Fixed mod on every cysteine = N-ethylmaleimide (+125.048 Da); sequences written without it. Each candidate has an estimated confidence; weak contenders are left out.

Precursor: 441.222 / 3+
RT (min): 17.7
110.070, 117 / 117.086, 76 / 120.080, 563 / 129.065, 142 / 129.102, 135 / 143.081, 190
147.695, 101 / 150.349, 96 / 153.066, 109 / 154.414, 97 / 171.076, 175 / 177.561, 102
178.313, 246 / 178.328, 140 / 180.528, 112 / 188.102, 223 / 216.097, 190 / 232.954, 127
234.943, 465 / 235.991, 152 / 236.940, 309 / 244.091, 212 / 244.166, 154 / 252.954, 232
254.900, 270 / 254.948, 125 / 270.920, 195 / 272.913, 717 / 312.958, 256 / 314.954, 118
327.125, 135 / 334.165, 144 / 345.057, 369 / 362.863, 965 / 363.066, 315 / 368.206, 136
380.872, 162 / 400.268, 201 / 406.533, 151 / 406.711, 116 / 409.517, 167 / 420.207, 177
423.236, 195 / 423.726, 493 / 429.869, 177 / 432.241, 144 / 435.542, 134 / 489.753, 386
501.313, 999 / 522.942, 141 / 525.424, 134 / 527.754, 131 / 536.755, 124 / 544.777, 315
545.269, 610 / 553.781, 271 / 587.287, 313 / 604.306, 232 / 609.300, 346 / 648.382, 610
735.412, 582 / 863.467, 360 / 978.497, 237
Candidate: NTQDQSFTRPK
Probability: 99%
Elemental formula: C55H88N18O20
Monoisotopic mass: 1320.6422 Da
Backbone bonds with an ion: 9 of 10
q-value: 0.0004
Residues whose order the peaks leave open: P10-K11
Assigned peaks:
120.080	imm F
129.102	y1-18
188.102	a2
216.097	b2
244.091	int(QD)
244.166	y2
400.268	y3
423.236	y7-18^2
423.726	y7-17^2
432.241	y7^2
435.542	precursor-17^3
489.753	y8^2
501.313	y4
544.777	y9-18^2
545.269	y9-17^2
553.781	y9^2
604.306	y10^2
648.382	y5
735.412	y6
863.467	y7
978.497	y8

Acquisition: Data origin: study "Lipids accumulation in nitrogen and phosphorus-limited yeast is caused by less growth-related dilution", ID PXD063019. Organisms in this study: Yarrowia lipolytica and Rhodotorula toruloides. The study tests whether lipid accumulation in nitrogen- or phosphorus-limited oleaginous yeasts comes from higher lipid biosynthetic flux or from less dilution by growth, using 13C-glucose tracing and quantitative proteomics in Rhodotorula toruloides and Yarrowia lipolytica. These runs are label-free, absolute-quantification proteomics of R. toruloides lysate spiked with the UPS2 standard and fractionated by reverse-phase HPLC. Recorded for this sample: strain: IFO0880; material: cells; method: label-free data-dependent acquisition, Orbitrap Fusion Lumos. Protease used: trypsin. The data were collected using HCD fragmentation.